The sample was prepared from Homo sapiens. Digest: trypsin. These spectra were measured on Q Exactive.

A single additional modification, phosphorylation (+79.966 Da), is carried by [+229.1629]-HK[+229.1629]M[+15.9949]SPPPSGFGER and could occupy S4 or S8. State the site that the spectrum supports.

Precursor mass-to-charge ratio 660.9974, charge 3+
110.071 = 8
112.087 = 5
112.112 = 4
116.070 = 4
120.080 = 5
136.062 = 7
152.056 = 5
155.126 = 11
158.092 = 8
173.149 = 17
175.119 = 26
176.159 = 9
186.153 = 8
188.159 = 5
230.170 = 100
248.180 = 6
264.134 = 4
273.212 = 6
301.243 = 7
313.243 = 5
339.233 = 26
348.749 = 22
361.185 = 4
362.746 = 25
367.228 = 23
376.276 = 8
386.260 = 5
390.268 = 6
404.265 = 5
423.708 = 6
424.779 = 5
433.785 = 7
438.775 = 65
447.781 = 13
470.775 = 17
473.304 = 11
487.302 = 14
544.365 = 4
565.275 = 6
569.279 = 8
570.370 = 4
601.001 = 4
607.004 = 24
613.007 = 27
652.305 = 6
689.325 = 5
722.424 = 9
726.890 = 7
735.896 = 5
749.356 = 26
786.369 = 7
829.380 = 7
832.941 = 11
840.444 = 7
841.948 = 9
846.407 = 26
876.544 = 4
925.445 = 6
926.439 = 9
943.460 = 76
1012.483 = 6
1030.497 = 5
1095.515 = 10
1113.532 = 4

Assigned site S4: [+229.1629]-HK[+229.1629]M[+15.9949]S[+79.9663]PPPSGFGER. The observation of y7+ at 749.356, y8+ at 846.407 and y9+ at 943.460 is consistent with S4 and inconsistent with S8.

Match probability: 0.99
Matched peaks: 110.07: immonium H | 112.09: immonium R-NH3 | 120.08: immonium F | 158.09: y1-NH3+ | 175.12: y1+ | 230.17: cleaved tag | 339.23: a1+ | 361.19: y3+ | 362.75: b2++ | 367.23: b1+ | 423.71: y8++ | 470.78: b4-H3PO4++ | 565.28: y5+ | 652.31: y6+ | 749.36: y7+ | 829.38: y8-NH3+ | 846.41: y8+ | 925.45: y9-H2O+ | 926.44: y9-NH3+ | 943.46: y9+ | 1012.48: y10-H3PO4+